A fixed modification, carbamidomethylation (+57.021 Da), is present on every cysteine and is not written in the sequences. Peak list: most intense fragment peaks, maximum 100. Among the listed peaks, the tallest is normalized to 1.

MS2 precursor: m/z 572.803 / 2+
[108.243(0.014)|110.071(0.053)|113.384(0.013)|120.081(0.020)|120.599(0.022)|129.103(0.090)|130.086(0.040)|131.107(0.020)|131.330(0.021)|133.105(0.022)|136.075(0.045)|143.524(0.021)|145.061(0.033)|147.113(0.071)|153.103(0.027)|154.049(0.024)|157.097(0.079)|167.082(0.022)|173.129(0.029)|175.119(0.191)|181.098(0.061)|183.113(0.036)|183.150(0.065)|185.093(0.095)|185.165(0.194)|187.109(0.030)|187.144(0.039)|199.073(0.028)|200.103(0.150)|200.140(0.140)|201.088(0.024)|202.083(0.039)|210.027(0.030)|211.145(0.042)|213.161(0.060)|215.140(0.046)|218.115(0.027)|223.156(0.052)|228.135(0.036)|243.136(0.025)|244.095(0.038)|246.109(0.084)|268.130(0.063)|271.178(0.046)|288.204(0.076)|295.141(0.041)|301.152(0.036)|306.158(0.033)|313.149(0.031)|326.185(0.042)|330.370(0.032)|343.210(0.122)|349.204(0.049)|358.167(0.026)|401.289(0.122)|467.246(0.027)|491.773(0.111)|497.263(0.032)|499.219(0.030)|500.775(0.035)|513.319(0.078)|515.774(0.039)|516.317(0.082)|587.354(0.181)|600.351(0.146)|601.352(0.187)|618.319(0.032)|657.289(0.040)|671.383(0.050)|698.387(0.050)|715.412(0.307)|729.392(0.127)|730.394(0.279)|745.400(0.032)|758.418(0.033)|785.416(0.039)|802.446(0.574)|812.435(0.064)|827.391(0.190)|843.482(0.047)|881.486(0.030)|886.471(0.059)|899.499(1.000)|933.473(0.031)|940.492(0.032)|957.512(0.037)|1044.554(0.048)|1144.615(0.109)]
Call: SGTPSQADILR [99%]
Modifications: none; Protein match: DNA-dependent protein kinase catalytic subunit (Prkdc, P97313); Organism: Mus musculus; Neutral mass: 1143.591 Da; Order not shown by the fragments: S1-G2
Annotation:
| m/z | ion |
|---|---|
| 899.499 | y8 |
| 802.446 | y7 |
| 715.412 | y6 |
| 175.119 | y1 |
| 587.354 | y5 |
| 200.103 | internal QA |
| 401.289 | y3 |
| 491.773 | y9-H2O++ |
| 185.093 | internal PS |
| 246.109 | b3 |
| 516.317 | y4 |
| 157.097 | internal PS-CO |
| 288.204 | y2 |
| 698.387 | y6-NH3 |
| 349.204 | y6-H2O++ |
| 271.178 | y2-NH3 |
| 295.141 | internal PSQ-H2O |
| 785.416 | y7-NH3 |
| 500.775 | y9++ |
| 145.061 | b2 |
| 313.149 | internal PSQ |
| 881.486 | y8-H2O |
| 499.219 | internal PSQAD |
| 218.115 | a3 |
| 167.082 | internal PS-H2O |

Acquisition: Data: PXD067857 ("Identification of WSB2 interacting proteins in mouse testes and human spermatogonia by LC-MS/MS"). Species listed for the study: Homo sapiens and Mus musculus. Recorded for this sample: material: testis lysate; treatment: control IgG pull-down. Digestion enzyme: trypsin. Acquired on Orbitrap Fusion Lumos. Fragment m/z values are singly charged equivalents where a charge could be assigned, and as recorded otherwise.